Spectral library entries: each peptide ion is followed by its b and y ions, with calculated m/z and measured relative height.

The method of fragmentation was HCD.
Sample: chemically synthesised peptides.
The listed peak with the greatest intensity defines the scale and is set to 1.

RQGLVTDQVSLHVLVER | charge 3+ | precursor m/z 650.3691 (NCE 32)
m/z 175.119, intensity 0.267, annotation y1
m/z 304.162, intensity 0.067, annotation y2
m/z 328.198, intensity 0.033, annotation b6++
m/z 376.724, intensity 0.667, annotation y6++
m/z 385.711, intensity 0.100, annotation b7++
m/z 403.230, intensity 0.167, annotation y3
m/z 433.266, intensity 0.100, annotation y7++
m/z 449.741, intensity 0.133, annotation b8++
m/z 455.272, intensity 0.200, annotation b4
m/z 476.782, intensity 0.267, annotation y8++
m/z 499.275, intensity 0.133, annotation b9++
m/z 516.314, intensity 0.667, annotation y4
m/z 526.317, intensity 0.133, annotation y9++
m/z 542.791, intensity 0.100, annotation b10++
m/z 554.341, intensity 0.467, annotation b5
m/z 590.346, intensity 0.133, annotation y10++
m/z 615.382, intensity 0.833, annotation y5
m/z 655.389, intensity 0.233, annotation b6
m/z 667.862, intensity 0.367, annotation b12++
m/z 717.397, intensity 0.167, annotation b13++
m/z 752.441, intensity 1.000, annotation y6
m/z 770.416, intensity 0.700, annotation b7
m/z 773.939, intensity 0.100, annotation b14++
m/z 823.473, intensity 0.067, annotation b15++
m/z 865.525, intensity 0.300, annotation y7
m/z 887.994, intensity 0.067, annotation b16++
m/z 898.474, intensity 0.633, annotation b8
m/z 952.557, intensity 0.833, annotation y8
m/z 997.543, intensity 0.167, annotation b9
m/z 1051.626, intensity 0.167, annotation y9
m/z 1084.575, intensity 0.167, annotation b10
m/z 1179.684, intensity 0.067, annotation y10
m/z 1197.659, intensity 0.300, annotation b11

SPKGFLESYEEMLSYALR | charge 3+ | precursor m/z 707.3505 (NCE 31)
m/z 157.097, intensity 0.020, annotation b3++
m/z 175.119, intensity 0.160, annotation y1
m/z 185.092, intensity 0.150, annotation b2
m/z 288.203, intensity 0.120, annotation y2
m/z 313.187, intensity 0.120, annotation b3
m/z 359.240, intensity 0.140, annotation y3
m/z 370.208, intensity 0.020, annotation b4
m/z 380.205, intensity 0.020, annotation b7++
m/z 423.721, intensity 0.050, annotation b8++
m/z 491.755, intensity 0.040, annotation y8++
m/z 505.253, intensity 0.040, annotation b9++
m/z 517.277, intensity 0.060, annotation b5
m/z 522.303, intensity 0.360, annotation y4
m/z 556.276, intensity 0.040, annotation y9++
m/z 569.774, intensity 0.090, annotation b10++
m/z 609.336, intensity 1.000, annotation y5
m/z 630.361, intensity 0.110, annotation b6
m/z 634.296, intensity 0.140, annotation b11++
m/z 637.808, intensity 0.140, annotation y10++
m/z 681.324, intensity 0.080, annotation y11++
m/z 722.420, intensity 0.680, annotation y6
m/z 745.845, intensity 0.190, annotation y12++
m/z 759.404, intensity 0.190, annotation b7
m/z 802.387, intensity 0.240, annotation y13++
m/z 846.436, intensity 0.270, annotation b8
m/z 853.460, intensity 0.420, annotation y7
m/z 875.921, intensity 0.150, annotation y14++
m/z 904.432, intensity 0.110, annotation y15++
m/z 968.480, intensity 0.080, annotation y16++
m/z 982.503, intensity 0.430, annotation y8
m/z 1009.499, intensity 0.130, annotation b9
m/z 1017.006, intensity 0.050, annotation y17++
m/z 1111.545, intensity 0.180, annotation y9
m/z 1138.542, intensity 0.090, annotation b10
m/z 1267.584, intensity 0.130, annotation b11
m/z 1274.609, intensity 0.080, annotation y10
m/z 1361.641, intensity 0.020, annotation y11
m/z 1398.625, intensity 0.040, annotation b12

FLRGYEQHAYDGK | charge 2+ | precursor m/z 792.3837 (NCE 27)
m/z 482.225, intensity 0.250, annotation y4
m/z 551.775, intensity 0.250, annotation b9++
m/z 690.820, intensity 1.000, annotation b11++
m/z 1031.506, intensity 0.250, annotation b8
m/z 1102.543, intensity 0.500, annotation b9
m/z 1265.606, intensity 0.250, annotation b10

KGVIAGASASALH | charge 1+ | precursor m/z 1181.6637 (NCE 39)
m/z 156.077, intensity 1.000, annotation y1
m/z 186.124, intensity 0.140, annotation b2
m/z 269.161, intensity 0.270, annotation y2
m/z 285.192, intensity 0.320, annotation b3
m/z 340.198, intensity 0.110, annotation y3
m/z 398.276, intensity 0.260, annotation b4
m/z 469.313, intensity 0.200, annotation b5
m/z 526.335, intensity 0.070, annotation b6
m/z 585.299, intensity 0.060, annotation y6
m/z 597.372, intensity 0.150, annotation b7
m/z 684.404, intensity 0.100, annotation b8
m/z 713.358, intensity 0.070, annotation y8
m/z 755.441, intensity 0.070, annotation b9
m/z 842.473, intensity 0.070, annotation b10
m/z 913.510, intensity 0.070, annotation b11

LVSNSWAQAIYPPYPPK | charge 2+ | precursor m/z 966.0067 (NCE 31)
m/z 147.113, intensity 0.060, annotation y1
m/z 213.160, intensity 0.090, annotation b2
m/z 244.166, intensity 0.140, annotation y2
m/z 300.192, intensity 0.010, annotation b3
m/z 341.218, intensity 0.820, annotation y3
m/z 414.235, intensity 0.020, annotation b4
m/z 501.267, intensity 0.040, annotation b5
m/z 504.282, intensity 0.040, annotation y4
m/z 601.334, intensity 0.060, annotation y5
m/z 698.387, intensity 1.000, annotation y6
m/z 758.383, intensity 0.020, annotation b7
m/z 861.451, intensity 0.300, annotation y7
m/z 886.442, intensity 0.010, annotation b8
m/z 957.479, intensity 0.130, annotation b9
m/z 974.535, intensity 0.140, annotation y8
m/z 1045.572, intensity 0.210, annotation y9
m/z 1173.630, intensity 0.150, annotation y10
m/z 1244.667, intensity 0.250, annotation y11
m/z 1430.747, intensity 0.050, annotation y12
m/z 1517.779, intensity 0.020, annotation y13

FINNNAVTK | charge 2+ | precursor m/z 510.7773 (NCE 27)
m/z 147.113, intensity 0.040, annotation y1
m/z 248.160, intensity 0.180, annotation y2
m/z 261.160, intensity 0.230, annotation b2
m/z 347.229, intensity 0.050, annotation y3
m/z 375.203, intensity 0.030, annotation b3
m/z 380.701, intensity 0.030, annotation y7++
m/z 418.266, intensity 0.030, annotation y4
m/z 437.243, intensity 0.050, annotation y8++
m/z 489.246, intensity 0.020, annotation b4
m/z 532.309, intensity 0.050, annotation y5
m/z 646.352, intensity 0.100, annotation y6
m/z 674.326, intensity 0.020, annotation b6
m/z 760.395, intensity 1.000, annotation y7
m/z 773.394, intensity 0.020, annotation b7
m/z 873.479, intensity 0.080, annotation y8

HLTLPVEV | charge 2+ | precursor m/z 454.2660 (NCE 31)
m/z 118.086, intensity 0.440, annotation y1
m/z 247.129, intensity 0.050, annotation y2
m/z 251.150, intensity 0.030, annotation b2
m/z 281.671, intensity 0.060, annotation b5++
m/z 352.198, intensity 1.000, annotation b3
m/z 443.250, intensity 0.020, annotation y4
m/z 465.282, intensity 0.910, annotation b4
m/z 562.335, intensity 0.180, annotation b5
m/z 661.403, intensity 0.230, annotation b6
m/z 790.446, intensity 0.070, annotation b7

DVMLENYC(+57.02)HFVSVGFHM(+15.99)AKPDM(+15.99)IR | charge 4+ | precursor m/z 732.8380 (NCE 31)
m/z 175.119, intensity 0.192, annotation y1
m/z 215.103, intensity 1.000, annotation b2
m/z 288.203, intensity 0.038, annotation y2
m/z 346.143, intensity 0.423, annotation b3
m/z 435.238, intensity 0.141, annotation y3
m/z 459.227, intensity 0.064, annotation b4
m/z 497.246, intensity 0.077, annotation y8++
m/z 565.776, intensity 0.154, annotation y9++
m/z 588.270, intensity 0.026, annotation b5
m/z 635.315, intensity 0.077, annotation y16+++
m/z 639.310, intensity 0.090, annotation y10++
m/z 647.318, intensity 0.526, annotation y5
m/z 667.821, intensity 0.141, annotation y11++
m/z 688.659, intensity 0.090, annotation y17+++
m/z 717.355, intensity 0.103, annotation y12++
m/z 743.013, intensity 0.077, annotation y18+++
m/z 760.871, intensity 0.321, annotation y13++
m/z 781.027, intensity 0.269, annotation y19+++
m/z 810.405, intensity 0.179, annotation y14++
m/z 824.042, intensity 0.410, annotation y20+++
m/z 846.450, intensity 0.218, annotation y7
m/z 861.736, intensity 0.346, annotation y21+++
m/z 905.416, intensity 0.410, annotation y22+++
m/z 938.439, intensity 0.026, annotation y23+++
m/z 952.469, intensity 0.141, annotation y16++
m/z 993.486, intensity 0.103, annotation y8
m/z 1032.484, intensity 0.077, annotation y17++
m/z 1130.545, intensity 0.051, annotation y9

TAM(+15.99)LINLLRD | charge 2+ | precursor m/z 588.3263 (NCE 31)
m/z 173.092, intensity 0.270, annotation b2
m/z 290.146, intensity 0.230, annotation y2
m/z 320.127, intensity 0.470, annotation b3
m/z 372.224, intensity 0.010, annotation y6++
m/z 403.230, intensity 0.210, annotation y3
m/z 433.212, intensity 0.270, annotation b4
m/z 502.284, intensity 0.280, annotation y8++
m/z 516.314, intensity 0.170, annotation y4
m/z 521.807, intensity 0.020, annotation b9++
m/z 537.802, intensity 0.030, annotation y9++
m/z 546.296, intensity 0.060, annotation b5
m/z 630.357, intensity 1.000, annotation y5
m/z 660.339, intensity 0.030, annotation b6
m/z 743.441, intensity 0.840, annotation y6
m/z 773.423, intensity 0.040, annotation b7
m/z 856.525, intensity 0.750, annotation y7
m/z 1003.560, intensity 0.310, annotation y8

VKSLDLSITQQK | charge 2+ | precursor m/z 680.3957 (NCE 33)
m/z 147.113, intensity 0.120, annotation y1
m/z 228.171, intensity 0.490, annotation b2
m/z 275.171, intensity 0.150, annotation y2
m/z 315.203, intensity 0.170, annotation b3
m/z 403.230, intensity 0.120, annotation y3
m/z 428.287, intensity 0.040, annotation b4
m/z 504.278, intensity 0.470, annotation y4
m/z 543.314, intensity 0.120, annotation b5
m/z 617.362, intensity 0.140, annotation y5
m/z 630.862, intensity 0.430, annotation y11++
m/z 656.398, intensity 0.070, annotation b6
m/z 704.394, intensity 0.350, annotation y6
m/z 743.430, intensity 0.040, annotation b7
m/z 817.478, intensity 0.280, annotation y7
m/z 856.514, intensity 0.040, annotation b8
m/z 932.505, intensity 0.360, annotation y8
m/z 957.562, intensity 0.020, annotation b9
m/z 1045.589, intensity 0.210, annotation y9
m/z 1085.620, intensity 0.020, annotation b10
m/z 1132.621, intensity 1.000, annotation y10
m/z 1213.679, intensity 0.020, annotation b11
m/z 1260.716, intensity 0.020, annotation y11

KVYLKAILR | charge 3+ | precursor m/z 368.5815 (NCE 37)
m/z 175.119, intensity 0.494, annotation y1
m/z 228.171, intensity 0.045, annotation b2
m/z 288.203, intensity 0.382, annotation y2
m/z 300.713, intensity 0.045, annotation y5++
m/z 357.255, intensity 0.022, annotation y6++
m/z 391.234, intensity 0.045, annotation b3
m/z 401.287, intensity 0.393, annotation y3
m/z 438.787, intensity 0.022, annotation y7++
m/z 472.324, intensity 1.000, annotation y4
m/z 504.318, intensity 0.022, annotation b4
m/z 600.419, intensity 0.494, annotation y5
m/z 713.503, intensity 0.281, annotation y6
m/z 876.567, intensity 0.067, annotation y7

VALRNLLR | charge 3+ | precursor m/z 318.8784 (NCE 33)
m/z 171.113, intensity 0.050, annotation b2
m/z 175.119, intensity 0.650, annotation y1
m/z 288.203, intensity 0.110, annotation y2
m/z 336.219, intensity 0.070, annotation y5++
m/z 392.761, intensity 0.330, annotation y6++
m/z 401.287, intensity 0.080, annotation y3
m/z 428.280, intensity 1.000, annotation y7++
m/z 515.330, intensity 0.360, annotation y4

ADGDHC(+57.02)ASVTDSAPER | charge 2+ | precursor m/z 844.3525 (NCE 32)
m/z 175.119, intensity 0.580, annotation y1
m/z 187.071, intensity 0.070, annotation b2
m/z 244.093, intensity 0.070, annotation b3
m/z 359.120, intensity 0.040, annotation b4
m/z 401.214, intensity 0.360, annotation y3
m/z 472.251, intensity 0.100, annotation y4
m/z 496.179, intensity 0.550, annotation b5
m/z 559.283, intensity 1.000, annotation y5
m/z 656.209, intensity 0.470, annotation b6
m/z 665.296, intensity 0.630, annotation y12++
m/z 674.310, intensity 0.230, annotation y6
m/z 722.810, intensity 0.060, annotation y13++
m/z 727.246, intensity 0.280, annotation b7
m/z 751.320, intensity 0.760, annotation y14++
m/z 775.358, intensity 0.520, annotation y7
m/z 808.834, intensity 0.150, annotation y15++
m/z 814.278, intensity 0.180, annotation b8
m/z 874.427, intensity 0.260, annotation y8
m/z 913.347, intensity 0.080, annotation b9
m/z 961.458, intensity 0.750, annotation y9
m/z 1032.496, intensity 1.000, annotation y10
m/z 1129.422, intensity 0.230, annotation b11
m/z 1192.526, intensity 0.890, annotation y11
m/z 1216.453, intensity 0.060, annotation b12
m/z 1287.491, intensity 0.060, annotation b13
m/z 1329.585, intensity 0.060, annotation y12